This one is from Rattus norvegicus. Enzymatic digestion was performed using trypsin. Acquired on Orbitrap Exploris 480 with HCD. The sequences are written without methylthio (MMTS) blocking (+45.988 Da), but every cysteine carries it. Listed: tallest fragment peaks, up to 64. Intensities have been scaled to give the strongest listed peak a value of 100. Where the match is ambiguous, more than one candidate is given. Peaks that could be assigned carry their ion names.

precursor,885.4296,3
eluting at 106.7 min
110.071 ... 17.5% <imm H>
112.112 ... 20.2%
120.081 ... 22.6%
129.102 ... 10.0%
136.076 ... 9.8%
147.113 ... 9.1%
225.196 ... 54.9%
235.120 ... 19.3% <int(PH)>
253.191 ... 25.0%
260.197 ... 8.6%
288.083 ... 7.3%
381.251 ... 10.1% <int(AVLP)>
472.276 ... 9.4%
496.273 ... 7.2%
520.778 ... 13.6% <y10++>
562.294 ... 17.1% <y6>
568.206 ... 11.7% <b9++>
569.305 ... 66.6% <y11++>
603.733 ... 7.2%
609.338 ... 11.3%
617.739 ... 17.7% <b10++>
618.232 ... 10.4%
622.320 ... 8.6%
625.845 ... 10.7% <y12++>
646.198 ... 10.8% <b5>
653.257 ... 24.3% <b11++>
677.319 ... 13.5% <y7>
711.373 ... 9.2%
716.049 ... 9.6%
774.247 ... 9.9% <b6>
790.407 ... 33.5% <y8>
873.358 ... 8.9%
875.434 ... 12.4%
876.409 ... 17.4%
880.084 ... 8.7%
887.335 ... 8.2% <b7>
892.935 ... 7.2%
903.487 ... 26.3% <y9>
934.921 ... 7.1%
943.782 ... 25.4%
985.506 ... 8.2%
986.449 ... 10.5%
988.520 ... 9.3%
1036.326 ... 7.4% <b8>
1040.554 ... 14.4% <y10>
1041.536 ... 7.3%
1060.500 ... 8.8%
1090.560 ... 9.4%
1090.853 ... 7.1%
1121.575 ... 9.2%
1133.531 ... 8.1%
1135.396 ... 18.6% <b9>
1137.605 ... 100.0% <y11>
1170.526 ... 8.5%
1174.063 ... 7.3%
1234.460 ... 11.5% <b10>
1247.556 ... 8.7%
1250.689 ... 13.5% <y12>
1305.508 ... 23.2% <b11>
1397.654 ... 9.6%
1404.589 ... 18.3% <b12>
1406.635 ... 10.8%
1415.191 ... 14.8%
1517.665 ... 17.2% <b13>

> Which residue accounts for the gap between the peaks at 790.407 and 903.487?
The interval measures 113.080 and matches leucine or isoleucine (L/I), residue mass 113.084.

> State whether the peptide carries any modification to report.
None.

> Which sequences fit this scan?
TCEEHQLCVVAVLPHILDTGATGR
ID confidence: confident

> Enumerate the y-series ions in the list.
y6, y7, y8, y9, y10, y11 and y12.

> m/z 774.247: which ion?
It is b6 at m/z 774.247: the first 6 residues (TCEEHQ), charge 1+.

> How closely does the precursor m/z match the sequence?
A theoretical m/z of 885.4234 puts the error at +7.0 ppm.